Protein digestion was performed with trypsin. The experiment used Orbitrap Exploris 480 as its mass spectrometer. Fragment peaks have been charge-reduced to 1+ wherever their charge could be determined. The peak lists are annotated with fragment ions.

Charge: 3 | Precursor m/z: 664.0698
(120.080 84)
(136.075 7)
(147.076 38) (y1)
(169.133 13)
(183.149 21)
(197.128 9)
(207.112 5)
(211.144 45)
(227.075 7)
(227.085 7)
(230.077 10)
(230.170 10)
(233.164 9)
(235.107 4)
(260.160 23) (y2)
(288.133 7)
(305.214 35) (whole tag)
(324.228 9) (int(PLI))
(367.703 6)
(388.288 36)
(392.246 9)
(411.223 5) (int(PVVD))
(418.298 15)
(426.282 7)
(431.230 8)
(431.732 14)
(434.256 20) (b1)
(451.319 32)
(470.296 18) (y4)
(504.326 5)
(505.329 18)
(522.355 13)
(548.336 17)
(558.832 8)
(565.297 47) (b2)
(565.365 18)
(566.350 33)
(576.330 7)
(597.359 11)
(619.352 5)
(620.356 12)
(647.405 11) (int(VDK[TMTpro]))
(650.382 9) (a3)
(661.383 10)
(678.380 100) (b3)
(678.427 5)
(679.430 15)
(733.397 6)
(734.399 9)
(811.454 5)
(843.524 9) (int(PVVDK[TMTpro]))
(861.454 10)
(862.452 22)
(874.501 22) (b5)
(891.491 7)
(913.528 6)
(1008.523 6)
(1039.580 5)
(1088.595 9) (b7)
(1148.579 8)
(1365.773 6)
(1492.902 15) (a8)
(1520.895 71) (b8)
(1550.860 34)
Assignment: [TMTpro]-EMLPVVDK[TMTpro]PLIQ, 0.99
Theoretical neutral mass: 1989.1830 Da
Explained intensity: 40%
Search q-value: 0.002
Observed mass: 1989.188 Da
Termini: one end was not made by the enzyme
Order taken from the database: P4-V5, V6-D7, P9-L10